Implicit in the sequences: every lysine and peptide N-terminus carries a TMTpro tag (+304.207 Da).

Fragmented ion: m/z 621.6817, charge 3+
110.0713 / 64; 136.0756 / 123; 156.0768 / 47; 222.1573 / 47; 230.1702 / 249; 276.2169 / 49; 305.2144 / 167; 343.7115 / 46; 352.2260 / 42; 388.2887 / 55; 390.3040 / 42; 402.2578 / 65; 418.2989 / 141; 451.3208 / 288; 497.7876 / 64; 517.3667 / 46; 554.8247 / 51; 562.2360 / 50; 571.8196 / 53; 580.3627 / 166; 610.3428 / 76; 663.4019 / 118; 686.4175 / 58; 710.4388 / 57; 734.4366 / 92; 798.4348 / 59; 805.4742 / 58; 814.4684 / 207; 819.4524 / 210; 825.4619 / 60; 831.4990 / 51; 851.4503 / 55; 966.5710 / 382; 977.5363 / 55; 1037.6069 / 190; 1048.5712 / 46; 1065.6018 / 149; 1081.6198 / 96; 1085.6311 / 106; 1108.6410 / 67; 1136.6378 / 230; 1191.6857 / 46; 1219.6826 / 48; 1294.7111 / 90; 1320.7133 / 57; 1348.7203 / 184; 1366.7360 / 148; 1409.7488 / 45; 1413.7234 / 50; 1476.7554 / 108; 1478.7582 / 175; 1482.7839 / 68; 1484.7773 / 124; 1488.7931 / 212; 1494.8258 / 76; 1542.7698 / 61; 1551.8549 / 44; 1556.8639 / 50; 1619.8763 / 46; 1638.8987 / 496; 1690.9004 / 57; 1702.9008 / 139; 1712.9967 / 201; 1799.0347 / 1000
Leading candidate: LREQYAAM[+15.9949]EK
Estimated confidence: secure, 99%
Next best: none found
Mods: oxidation on M8 | Elemental formula: C69[13C]14H137N17[15N]4O24S | Theoretical neutral mass: 1862.0217 Da | Error: +0.8 ppm | Species: Mus musculus | Observed mass: 1862.023 Da
Annotation: 136.0756 Imm-Y | 305.2144 cleaved tag | 343.7115 b3-NH3++ | 352.2260 b3++ | 390.3040 a1+ | 418.2989 b1+ | 451.3208 y1+ | 497.7876 b5++ | 580.3627 y2+ | 663.4019 y3-CH4SO+ | 686.4175 b3-NH3+ | 734.4366 y4-CH4SO+ | 798.4348 y4+ | 805.4742 y5-CH4SO+ | 814.4684 b4-NH3+ | 831.4990 b4+ | 977.5363 b5-NH3+ | 1037.6069 a6+ | 1048.5712 b6-NH3+ | 1065.6018 b6+ | 1108.6410 a7+ | 1136.6378 b7+ | 1219.6826 b8-CH4SO+ | 1348.7203 b9-CH4SO+

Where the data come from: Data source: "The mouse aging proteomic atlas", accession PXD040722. Species of origin: Mus musculus. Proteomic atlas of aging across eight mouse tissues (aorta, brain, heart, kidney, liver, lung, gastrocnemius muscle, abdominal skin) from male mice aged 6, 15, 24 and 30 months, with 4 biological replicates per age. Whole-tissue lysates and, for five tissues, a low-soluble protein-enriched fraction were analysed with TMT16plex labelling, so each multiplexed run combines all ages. Sample details: strain: C57BL/6J; genotype: wild type; mixed in run: ages 6, 15, 24 and 30 months. The digest was prepared with trypsin. Instrument for these spectra: Orbitrap Fusion Lumos.